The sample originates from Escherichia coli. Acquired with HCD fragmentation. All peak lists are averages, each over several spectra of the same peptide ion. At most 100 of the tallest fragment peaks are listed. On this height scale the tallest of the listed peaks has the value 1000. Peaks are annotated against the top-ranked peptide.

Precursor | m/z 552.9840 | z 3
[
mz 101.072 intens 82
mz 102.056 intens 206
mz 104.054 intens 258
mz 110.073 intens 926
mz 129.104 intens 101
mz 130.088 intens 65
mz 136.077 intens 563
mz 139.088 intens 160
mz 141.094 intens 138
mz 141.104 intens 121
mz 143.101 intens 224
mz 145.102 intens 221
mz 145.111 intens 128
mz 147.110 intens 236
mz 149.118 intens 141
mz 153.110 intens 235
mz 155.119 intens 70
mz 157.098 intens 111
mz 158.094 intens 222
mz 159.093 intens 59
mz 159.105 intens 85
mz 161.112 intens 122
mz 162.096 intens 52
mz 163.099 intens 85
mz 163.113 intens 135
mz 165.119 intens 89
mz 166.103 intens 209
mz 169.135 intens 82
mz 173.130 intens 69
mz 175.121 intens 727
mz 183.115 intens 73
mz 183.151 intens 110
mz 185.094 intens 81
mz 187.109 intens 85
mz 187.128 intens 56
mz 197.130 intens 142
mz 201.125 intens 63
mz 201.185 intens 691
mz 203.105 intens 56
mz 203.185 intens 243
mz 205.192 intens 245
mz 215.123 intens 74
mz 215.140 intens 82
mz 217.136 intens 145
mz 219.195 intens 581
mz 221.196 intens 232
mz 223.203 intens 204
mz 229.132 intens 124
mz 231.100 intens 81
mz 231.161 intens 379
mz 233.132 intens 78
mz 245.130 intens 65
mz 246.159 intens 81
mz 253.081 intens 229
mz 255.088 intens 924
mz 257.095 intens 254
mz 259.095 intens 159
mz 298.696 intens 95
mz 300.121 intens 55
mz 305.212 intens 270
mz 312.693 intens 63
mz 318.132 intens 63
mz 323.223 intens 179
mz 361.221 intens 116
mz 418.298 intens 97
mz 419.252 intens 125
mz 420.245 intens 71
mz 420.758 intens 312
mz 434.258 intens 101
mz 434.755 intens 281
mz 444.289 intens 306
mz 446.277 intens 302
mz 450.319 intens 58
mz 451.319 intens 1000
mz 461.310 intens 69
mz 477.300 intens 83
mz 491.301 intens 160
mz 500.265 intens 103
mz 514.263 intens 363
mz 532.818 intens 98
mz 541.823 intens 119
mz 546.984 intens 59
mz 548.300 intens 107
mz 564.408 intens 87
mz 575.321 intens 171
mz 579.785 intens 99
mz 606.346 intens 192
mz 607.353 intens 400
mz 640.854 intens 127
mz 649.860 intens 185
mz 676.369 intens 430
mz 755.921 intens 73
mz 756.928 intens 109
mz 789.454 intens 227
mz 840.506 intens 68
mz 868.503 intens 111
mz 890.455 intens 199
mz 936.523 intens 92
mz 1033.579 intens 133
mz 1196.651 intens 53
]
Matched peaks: y1 (175.121), y2 (246.159), y4 (446.277), y5 (575.321), y6 (676.369), y7 (789.454), y8 (936.523), y9 (1033.579), y10 (1196.651), b1²⁺ (231.161), b2²⁺ (312.693), b3²⁺ (361.221), b4 (868.503), b4²⁺ (434.755), b5²⁺ (491.301), b6²⁺ (541.823), b7²⁺ (606.346), b8²⁺ (649.860), y1-NH3 (158.094), y2-NH3 (229.132), b2-NH3 (607.353), b6-H2O²⁺ (532.818), b8-H2O²⁺ (640.854), a4 (840.506), precursor-H2O³⁺ (546.984), int(TES-H2O) (300.121), int(TES) (318.132), immonium E (102.056), immonium Y (136.077), whole tag (305.212)
Best candidate: [iTRAQ8plex]-RYPFLTESLAR
Reliability: firm, 99%
Could also be: -
PTMs: an iTRAQ 8-plex tag on the N-terminus | Chemical formula: C69[13C]7H121N20[15N]O20 | Share of listed intensity explained: 32% | Cleavages seen: 10 of 10 | Taxon: Escherichia coli | Stretches of unproven order: none